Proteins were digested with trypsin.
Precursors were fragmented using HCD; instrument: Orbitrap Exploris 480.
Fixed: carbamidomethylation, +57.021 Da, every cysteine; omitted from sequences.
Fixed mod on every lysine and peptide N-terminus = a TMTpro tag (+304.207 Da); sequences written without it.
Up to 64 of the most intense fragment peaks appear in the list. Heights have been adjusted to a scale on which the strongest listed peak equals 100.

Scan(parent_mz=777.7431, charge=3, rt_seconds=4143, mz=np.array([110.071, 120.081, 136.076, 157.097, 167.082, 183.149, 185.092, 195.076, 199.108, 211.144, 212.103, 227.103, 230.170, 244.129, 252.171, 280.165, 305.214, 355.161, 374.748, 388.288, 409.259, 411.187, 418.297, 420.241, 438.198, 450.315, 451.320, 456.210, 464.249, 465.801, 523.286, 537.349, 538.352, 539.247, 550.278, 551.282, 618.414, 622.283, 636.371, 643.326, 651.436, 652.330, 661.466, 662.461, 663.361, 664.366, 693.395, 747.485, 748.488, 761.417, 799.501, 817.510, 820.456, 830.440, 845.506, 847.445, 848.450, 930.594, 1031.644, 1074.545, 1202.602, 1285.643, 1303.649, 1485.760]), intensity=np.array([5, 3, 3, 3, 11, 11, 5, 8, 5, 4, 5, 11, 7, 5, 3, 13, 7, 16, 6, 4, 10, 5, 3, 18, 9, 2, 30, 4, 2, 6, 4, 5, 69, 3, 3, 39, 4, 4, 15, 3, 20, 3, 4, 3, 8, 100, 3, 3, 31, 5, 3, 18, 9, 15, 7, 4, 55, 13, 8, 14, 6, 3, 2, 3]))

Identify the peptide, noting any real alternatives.
DMLPSPEQTLS(+79.97)PLSK 99%

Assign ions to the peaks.
157.097  internal PS-CO
167.082  internal PS-H2O
183.149  internal LP-CO
185.092  internal PS
199.108  internal PE-CO
211.144  internal LP
227.103  internal PE
305.214  intact tag
355.161  internal PEQ
374.748  y(4)²⁺
409.259  y(5)-H3PO4²⁺
411.187  internal PSPE
420.241  b(1)
451.320  y(1)
456.210  internal PEQT
465.801  y(6)-H3PO4²⁺
523.286  a(2)
538.352  y(2)
539.247  internal PSPEQ
551.282  b(2)
636.371  a(3)
651.436  y(3)
664.366  b(3)
693.395  y(10)-H3PO4²⁺
748.488  y(4)
761.417  b(4)
817.510  y(5)-H3PO4
820.456  a(5)
830.440  b(5)-H2O
848.450  b(5)
930.594  y(6)-H3PO4
1031.644  y(7)-H3PO4
1074.545  b(7)
1202.602  b(8)
1285.643  b(9)-H2O
1303.649  b(9)
1485.760  b(11)-H3PO4